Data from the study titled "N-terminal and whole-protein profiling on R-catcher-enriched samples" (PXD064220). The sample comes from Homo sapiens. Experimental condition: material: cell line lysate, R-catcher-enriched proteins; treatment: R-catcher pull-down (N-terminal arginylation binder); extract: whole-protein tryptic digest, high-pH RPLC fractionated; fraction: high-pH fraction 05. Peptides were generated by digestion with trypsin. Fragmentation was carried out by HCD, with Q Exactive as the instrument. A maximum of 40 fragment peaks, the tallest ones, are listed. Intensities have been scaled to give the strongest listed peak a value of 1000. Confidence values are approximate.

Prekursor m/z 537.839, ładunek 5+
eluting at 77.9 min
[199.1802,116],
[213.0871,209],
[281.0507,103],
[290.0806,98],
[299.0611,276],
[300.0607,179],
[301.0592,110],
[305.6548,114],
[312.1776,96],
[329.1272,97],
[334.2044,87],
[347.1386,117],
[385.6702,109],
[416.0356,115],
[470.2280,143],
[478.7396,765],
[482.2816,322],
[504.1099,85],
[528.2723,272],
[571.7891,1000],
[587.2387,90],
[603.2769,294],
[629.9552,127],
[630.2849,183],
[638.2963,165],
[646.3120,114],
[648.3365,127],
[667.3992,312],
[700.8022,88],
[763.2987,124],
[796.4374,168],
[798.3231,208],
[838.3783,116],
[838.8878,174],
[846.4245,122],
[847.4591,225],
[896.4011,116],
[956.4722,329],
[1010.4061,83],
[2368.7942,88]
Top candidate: YKC[Carbamidomethyl]SVC[Carbamidomethyl]PDYD[Dehydrated]LC[Carbamidomethyl]SVC[Carbamidomethyl]EGKGLHR
Est. probability: 85%
Alternative assignments: none
Formula: C112H173N33O36S4
Calculated mass: 2684.1604 Da
Backbone bonds with an ion: 11 of 21
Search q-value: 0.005
Observed mass: 2684.159 Da
Stretches of unproven order: Y1-V5, P7-D8, D10-C12, G17-K18, G19-L20, H21-R22
Ion assignments:
| m/z | ion |
|---|---|
| 571.7891 | y(10)++ |
| 478.7396 | y(8)++ |
| 956.4722 | y(8)+ |
| 482.2816 | y(4)+ |
| 667.3992 | y(6)+ |
| 528.2723 | y(9)++ |
| 213.0871 | int PD |
| 798.3231 | b(6)+ |
| 630.2849 | y(16)+++ iso1 |
| 796.4374 | y(7)+ |
| 638.2963 | b(5)+ |
| 470.2280 | y(8)-NH3++ |
| 629.9552 | y(16)+++ |
| 763.2987 | b(12)-H2O++ |
| 347.1386 | int C[Carbamidomethyl]SV |
| 290.0806 | int C[Carbamidomethyl]E |
| 329.1272 | int C[Carbamidomethyl]SV-H2O |
| 312.1776 | y(2)+ |
| 587.2387 | b(9)++ |
| 334.2044 | y(6)++ |
| 1010.4061 | b(8)+ |